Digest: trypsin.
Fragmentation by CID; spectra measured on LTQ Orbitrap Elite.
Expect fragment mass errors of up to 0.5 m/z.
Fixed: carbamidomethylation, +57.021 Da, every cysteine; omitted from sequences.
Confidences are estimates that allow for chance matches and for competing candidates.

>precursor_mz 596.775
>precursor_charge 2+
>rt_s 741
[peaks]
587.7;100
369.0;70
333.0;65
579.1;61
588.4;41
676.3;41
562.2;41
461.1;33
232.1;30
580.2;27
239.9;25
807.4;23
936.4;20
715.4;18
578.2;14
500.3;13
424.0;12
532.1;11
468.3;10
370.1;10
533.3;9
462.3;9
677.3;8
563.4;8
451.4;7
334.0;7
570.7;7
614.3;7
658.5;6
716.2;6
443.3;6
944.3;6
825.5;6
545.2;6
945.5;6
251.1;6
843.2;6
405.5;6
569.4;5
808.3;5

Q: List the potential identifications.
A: QQEMNTQTGR (0.99)

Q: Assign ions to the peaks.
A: 232.1: y2, 239.9: b2-NH3, 333.0: y3, 369.0: b3-NH3, 370.1: b3-NH3 isotope, 461.1: y4, 462.3: y4 isotope, 500.3: b4-NH3, 545.2: y5-NH3, 562.2: y5, 563.4: y5 isotope, 587.7: precursor-H2O++, 676.3: y6, 677.3: y6 isotope, 807.4: y7, 808.3: y7 isotope, 843.2: b7-NH3, 936.4: y8, 944.3: b8-NH3

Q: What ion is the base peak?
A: Peak m/z 587.7 -> precursor-H2O++: the whole peptide after loss of water.

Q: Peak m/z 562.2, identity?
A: It is y5 at m/z 562.2: the last 5 residues (TQTGR), charge 1+.